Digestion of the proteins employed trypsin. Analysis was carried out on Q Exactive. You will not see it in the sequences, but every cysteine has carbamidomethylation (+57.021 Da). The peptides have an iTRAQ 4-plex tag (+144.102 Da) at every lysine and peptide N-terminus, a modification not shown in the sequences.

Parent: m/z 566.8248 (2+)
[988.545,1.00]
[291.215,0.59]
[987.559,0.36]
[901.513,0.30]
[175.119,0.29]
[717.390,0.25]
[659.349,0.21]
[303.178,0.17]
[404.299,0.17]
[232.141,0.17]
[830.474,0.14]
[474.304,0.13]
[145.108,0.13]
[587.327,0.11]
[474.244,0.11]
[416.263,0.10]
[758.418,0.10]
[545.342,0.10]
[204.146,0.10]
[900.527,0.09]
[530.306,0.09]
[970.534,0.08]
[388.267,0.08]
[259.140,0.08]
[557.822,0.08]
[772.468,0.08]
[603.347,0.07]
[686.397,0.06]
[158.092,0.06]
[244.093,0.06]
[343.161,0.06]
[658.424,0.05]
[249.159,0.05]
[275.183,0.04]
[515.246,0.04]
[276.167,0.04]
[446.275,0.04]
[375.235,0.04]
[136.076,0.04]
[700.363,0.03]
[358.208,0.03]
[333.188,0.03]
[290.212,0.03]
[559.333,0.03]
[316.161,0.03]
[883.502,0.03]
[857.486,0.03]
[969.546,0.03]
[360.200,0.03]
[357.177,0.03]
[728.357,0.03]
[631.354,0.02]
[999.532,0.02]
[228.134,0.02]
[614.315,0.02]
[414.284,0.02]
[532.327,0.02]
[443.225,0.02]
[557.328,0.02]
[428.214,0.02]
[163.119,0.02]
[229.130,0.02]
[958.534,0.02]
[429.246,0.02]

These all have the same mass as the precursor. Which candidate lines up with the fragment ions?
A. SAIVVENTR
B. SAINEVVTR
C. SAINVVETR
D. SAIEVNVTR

Candidate B.

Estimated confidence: 99%
Peak labels: whole tag at 145.108 | y1-NH3 at 158.092 | y1 at 175.119 | a1 at 204.146 | int IN at 228.134 | b1 at 232.141 | int NE at 244.093 | y2-NH3 at 259.140 | a2 at 275.183 | y2 at 276.167 | b2 at 303.178 | int NEV at 343.161 | int INE at 357.177 | y3-NH3 at 358.208 | y3 at 375.235 | a3 at 388.267 | b3 at 416.263 | int AINE at 428.214 | y4 at 474.304 | b4 at 530.306 | p-H2O^2 at 557.822 | y5 at 603.347 | a5 at 631.354 | b5 at 659.349 | y6-NH3 at 700.363 | y6 at 717.390 | b6 at 758.418 | y7 at 830.474 | b7 at 857.486 | y8-H2O at 883.502 | y8 at 901.513 | b8 at 958.534